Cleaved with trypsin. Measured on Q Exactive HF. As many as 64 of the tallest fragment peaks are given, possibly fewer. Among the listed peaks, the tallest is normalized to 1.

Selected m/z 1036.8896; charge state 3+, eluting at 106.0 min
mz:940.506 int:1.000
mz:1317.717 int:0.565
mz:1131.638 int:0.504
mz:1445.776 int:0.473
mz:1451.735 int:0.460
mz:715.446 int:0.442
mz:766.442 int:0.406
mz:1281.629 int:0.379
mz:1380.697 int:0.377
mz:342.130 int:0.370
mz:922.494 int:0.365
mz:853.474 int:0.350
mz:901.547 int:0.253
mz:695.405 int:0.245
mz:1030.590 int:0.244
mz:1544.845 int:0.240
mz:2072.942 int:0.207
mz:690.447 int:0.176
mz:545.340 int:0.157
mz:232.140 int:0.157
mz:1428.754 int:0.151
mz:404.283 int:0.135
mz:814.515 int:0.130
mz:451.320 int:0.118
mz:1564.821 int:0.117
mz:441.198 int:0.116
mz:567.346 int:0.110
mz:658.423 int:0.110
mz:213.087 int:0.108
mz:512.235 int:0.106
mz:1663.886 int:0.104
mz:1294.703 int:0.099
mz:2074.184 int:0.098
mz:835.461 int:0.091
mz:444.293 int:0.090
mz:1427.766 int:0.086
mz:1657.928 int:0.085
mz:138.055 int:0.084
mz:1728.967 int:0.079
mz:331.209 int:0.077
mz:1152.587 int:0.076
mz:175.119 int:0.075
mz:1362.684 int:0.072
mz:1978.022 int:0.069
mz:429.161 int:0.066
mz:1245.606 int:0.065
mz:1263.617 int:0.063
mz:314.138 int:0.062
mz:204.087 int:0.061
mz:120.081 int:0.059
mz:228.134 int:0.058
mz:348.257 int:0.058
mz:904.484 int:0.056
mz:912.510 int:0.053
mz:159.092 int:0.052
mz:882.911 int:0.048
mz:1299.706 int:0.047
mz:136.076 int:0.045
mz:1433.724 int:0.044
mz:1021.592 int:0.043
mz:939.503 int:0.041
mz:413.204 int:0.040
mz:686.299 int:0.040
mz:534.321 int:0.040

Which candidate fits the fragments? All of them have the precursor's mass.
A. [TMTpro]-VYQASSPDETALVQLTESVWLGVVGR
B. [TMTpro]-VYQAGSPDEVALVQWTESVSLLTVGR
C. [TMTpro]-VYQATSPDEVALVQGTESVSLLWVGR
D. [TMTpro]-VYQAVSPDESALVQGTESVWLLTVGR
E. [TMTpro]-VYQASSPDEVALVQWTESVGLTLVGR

[TMTpro]-VYQASSPDEVALVQWTESVGLTLVGR, option E. Matches among the b and y ions: 11 for A, 9 for B, 7 for C, 19 for D and 29 for E.

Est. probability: 99%
Assignments: 175.119 (y1+ +R); 232.140 (y2+ +G); 331.209 (y3+ +V); 444.293 (y4+ +L); 545.340 (y5+ +T); 658.423 (y6+ +L); 715.446 (y7+ +G); 814.515 (y8+ +V); 901.547 (y9+ +S); 1030.590 (y10+ +E); 1131.638 (y11+ +T); 1317.717 (y12+ +W); 1445.776 (y13+ +Q); 1544.845 (y14+ +V); 1657.928 (y15+ +L); 1728.967 (y16+ +A); 404.283 (b1+ +[TMTpro]-V); 567.346 (b2+ +Y); 695.405 (b3+ +Q); 766.442 (b4+ +A); 853.474 (b5+ +S); 940.506 (b6+ +S); 1152.587 (b8+ +PD); 1281.629 (b9+ +E); 1380.697 (b10+ +V); 1451.735 (b11+ +A); 1564.821 (b12+ +L); 1663.886 (b13+ +V); 1978.022 (b15+ +QW); 1299.706 (y12-H2O+); 1427.766 (y13-H2O+); 1428.754 (y13-NH3+); 835.461 (b5-H2O+); 922.494 (b6-H2O+); 1263.617 (b9-H2O+); 1362.684 (b10-H2O+); 1433.724 (b11-H2O+); 912.510 (a6+); 213.087 (internal PD); 228.134 (internal VQ); 342.130 (internal PDE); 429.161 (internal SPDE); 441.198 (internal PDEV); 512.235 (internal PDEVA); 136.076 (Y immonium); 159.092 (W immonium)